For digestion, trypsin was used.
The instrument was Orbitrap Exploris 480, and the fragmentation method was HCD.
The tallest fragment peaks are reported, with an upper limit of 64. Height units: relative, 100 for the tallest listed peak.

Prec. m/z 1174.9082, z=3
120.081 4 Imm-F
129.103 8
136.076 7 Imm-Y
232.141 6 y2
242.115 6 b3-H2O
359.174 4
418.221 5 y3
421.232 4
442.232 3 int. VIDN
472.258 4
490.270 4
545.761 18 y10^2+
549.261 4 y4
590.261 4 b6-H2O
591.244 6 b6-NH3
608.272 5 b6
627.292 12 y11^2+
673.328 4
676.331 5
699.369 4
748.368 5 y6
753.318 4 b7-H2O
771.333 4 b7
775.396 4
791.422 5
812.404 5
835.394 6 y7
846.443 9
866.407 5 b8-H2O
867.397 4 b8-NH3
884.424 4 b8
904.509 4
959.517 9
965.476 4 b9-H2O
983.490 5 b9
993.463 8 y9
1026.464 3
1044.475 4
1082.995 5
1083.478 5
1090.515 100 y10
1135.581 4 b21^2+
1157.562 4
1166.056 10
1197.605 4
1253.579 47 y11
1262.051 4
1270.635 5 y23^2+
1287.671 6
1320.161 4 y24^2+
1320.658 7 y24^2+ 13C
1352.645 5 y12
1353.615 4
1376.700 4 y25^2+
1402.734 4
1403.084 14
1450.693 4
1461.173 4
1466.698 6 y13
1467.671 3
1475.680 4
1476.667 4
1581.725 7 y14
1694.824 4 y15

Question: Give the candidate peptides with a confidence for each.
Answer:
1. GTTYNAYLVFGDEKVAVIDNVYPGTSAQMWGR: 0.99

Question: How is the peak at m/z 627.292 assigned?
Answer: m/z 627.292 represents y11^2+, namely the last 11 residues (YPGTSAQMWGR), charge 2+.

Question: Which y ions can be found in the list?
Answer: y2, y3, y4, y6, y7, y9, y10, y11, y12, y13, y14, y15, y23, y24 and y25.

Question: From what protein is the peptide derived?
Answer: Type A flavoprotein (MMP1134, Q6LY57, Methanococcus maripaludis), residues 32 to 63 (shared; other genes: 1).